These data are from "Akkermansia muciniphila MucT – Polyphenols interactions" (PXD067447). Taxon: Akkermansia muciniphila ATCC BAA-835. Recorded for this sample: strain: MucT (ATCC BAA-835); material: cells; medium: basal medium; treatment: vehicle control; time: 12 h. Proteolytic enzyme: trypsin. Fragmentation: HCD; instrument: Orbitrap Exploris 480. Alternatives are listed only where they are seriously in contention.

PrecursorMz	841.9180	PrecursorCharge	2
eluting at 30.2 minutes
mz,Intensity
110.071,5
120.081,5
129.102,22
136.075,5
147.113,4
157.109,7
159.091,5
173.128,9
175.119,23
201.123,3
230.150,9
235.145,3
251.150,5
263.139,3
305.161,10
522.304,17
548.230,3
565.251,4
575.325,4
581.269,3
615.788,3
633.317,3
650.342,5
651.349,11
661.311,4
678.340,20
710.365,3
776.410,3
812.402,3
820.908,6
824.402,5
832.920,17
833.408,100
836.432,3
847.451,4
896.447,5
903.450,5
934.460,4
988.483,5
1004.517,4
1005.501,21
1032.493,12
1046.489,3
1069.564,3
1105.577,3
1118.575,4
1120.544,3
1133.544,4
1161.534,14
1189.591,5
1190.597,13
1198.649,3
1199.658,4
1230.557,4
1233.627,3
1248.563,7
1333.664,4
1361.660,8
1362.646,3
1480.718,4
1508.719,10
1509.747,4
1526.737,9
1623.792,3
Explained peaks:
175.119	y_1
522.304	y_4
651.349	y_5
1005.501	y_8
1118.575	y_9
1526.737	y_13
565.251	b_5
678.340	b_6
903.450	b_8
1032.493	b_9
1161.534	b_10
581.269	b_10^2
1248.563	b_11
1361.660	b_12
1508.719	b_13
157.109	y_1-H2O
305.161	y_2-NH3
988.483	y_8-NH3
548.230	b_5-NH3
661.311	b_6-NH3
1230.557	b_11-H2O
615.788	b_11-H2O^2
650.342	a_6
1133.544	a_10
1333.664	a_12
1480.718	a_13
832.920	prec-H2O^2
833.408	prec-NH3^2
173.128	int SI-CO
201.123	int SI
120.081	imm(F)
136.075	imm(Y)
Ranking:
- RGMGYLPQEESIFR, 99%
Modifications: none
Formula: C74H115N21O22S
Calculated monoisotopic mass: 1681.8246 Da
Cleavages seen: 9 of 13
Protein: ABC transporter related (Amuc_0679, B2UPY1)
Location: 84-97
Order not fixed by the main ion series: G2-Y5, P7-Q8